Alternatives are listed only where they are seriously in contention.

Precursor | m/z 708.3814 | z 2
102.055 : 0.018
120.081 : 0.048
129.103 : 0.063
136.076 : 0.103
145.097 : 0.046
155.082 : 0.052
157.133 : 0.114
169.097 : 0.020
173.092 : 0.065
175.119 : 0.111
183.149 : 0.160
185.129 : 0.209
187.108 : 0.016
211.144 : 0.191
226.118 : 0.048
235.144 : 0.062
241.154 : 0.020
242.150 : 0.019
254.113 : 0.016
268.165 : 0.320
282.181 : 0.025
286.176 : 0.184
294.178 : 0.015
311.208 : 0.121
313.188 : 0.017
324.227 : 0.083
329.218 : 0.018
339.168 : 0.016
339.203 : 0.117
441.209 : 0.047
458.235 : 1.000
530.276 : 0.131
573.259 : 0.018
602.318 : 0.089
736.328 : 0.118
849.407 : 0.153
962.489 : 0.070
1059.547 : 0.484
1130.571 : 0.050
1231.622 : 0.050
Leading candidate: LATAPLLYDPGER
Confidence: near certain
Modified residues: none; Elemental formula: C64H102N16O20; Calculated monoisotopic mass: 1414.7456 Da; Mass error: +1.8 ppm; Share of listed intensity explained: 89%; Bonds covered: 9 of 12; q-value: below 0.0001; From protein: Beta-lactamase family protein (CCNA_03743, A0A0H3CD04); Precursor neutral mass: 1414.748 Da
Annotation: y4 (458.235); y9 (1059.547); b3-H2O (268.165); b2 (185.129); internal PL (211.144); b3 (286.176); internal PL-CO (183.149); y7 (849.407); y9++ (530.276); y6 (736.328); b4-H2O (339.203); a2 (157.133); y1 (175.119); Y immonium (136.076); internal PLLYD (602.318); internal PLL (324.227); y8 (962.489); internal AT (173.092); internal PG (155.082); y11 (1231.622); y10 (1130.571); y4-NH3 (441.209); internal AT-CO (145.097); internal APL (282.181); internal AP (169.097); y5 (573.259); E immonium (102.055)

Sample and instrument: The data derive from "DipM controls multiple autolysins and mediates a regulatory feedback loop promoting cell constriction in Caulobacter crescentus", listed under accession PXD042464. Organism: Caulobacter vibrioides. Sample conditions: strain: NA1000 derivative; material: cells; extract: anti-FLAG co-immunoprecipitation after formaldehyde crosslinking. Enzyme used for proteolysis: trypsin. Run on Q Exactive Plus, fragmented with HCD.